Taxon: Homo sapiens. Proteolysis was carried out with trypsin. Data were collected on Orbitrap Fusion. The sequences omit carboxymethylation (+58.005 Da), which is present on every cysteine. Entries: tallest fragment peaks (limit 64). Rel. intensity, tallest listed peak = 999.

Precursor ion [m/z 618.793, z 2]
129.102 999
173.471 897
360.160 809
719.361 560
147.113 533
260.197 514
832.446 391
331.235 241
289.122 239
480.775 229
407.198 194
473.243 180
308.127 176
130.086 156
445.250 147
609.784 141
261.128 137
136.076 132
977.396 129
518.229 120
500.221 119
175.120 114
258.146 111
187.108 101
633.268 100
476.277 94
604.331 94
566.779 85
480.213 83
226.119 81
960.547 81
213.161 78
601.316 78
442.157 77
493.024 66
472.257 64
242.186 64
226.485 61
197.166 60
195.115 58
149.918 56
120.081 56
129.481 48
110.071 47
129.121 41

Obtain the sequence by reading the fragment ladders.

Given a precursor m/z of 618.793 and a charge of 2+, the neutral mass equals 1235.571 Da.

y ions: C-terminus first, starting mass water plus a proton (19.018):
y1 147.113: +128.095 = K
y2 260.197: +113.084 = L/I
y4 476.277: +216.080 = perhaps D + T, or E + S (order unknown)
y5 604.331: +128.054 = Q
y6 719.361: +115.030 = D
y7 832.446: +113.085 = L/I
y8 960.547: +128.101 = K
Step from the last y ion to MH+: 276.03 = perhaps C(+58.01) + D (order unknown)

The b ladder begins at 1.007 (a proton) and is read from the N-terminus:
b ion 518.229: +517.222 = a stretch that the mass alone does not identify
b ion 633.268: +115.039 = D
b ion 977.396: +344.128 = a stretch that the mass alone does not identify
The whole peptide (MH+ - H2O) lies 241.17 above the last b ion, matching perhaps K + L/I (order unknown)

Sequence with mass gaps: [276.03 Da]KLDQ[216.080 Da]LK. Read L as L or I.

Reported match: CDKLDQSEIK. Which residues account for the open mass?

The gap of 276.03 is C(+58.01)D, calculated 276.042.
The gap of 216.080 is SE, calculated 216.075.
The peptide's calculated mass is 1235.570 Da.

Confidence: 0.99
Annotation: {"147.113": "y1", "260.197": "y2", "476.277": "y4", "604.331": "y5", "719.361": "y6", "832.446": "y7", "960.547": "y8", "480.775": "y8^2", "518.229": "b4", "633.268": "b5", "977.396": "b8", "129.102": "y1-18", "130.086": "y1-17", "242.186": "y2-18", "472.257": "y8-17^2", "500.221": "b4-18", "308.127": "b5-18^2", "609.784": "parent-18^2"}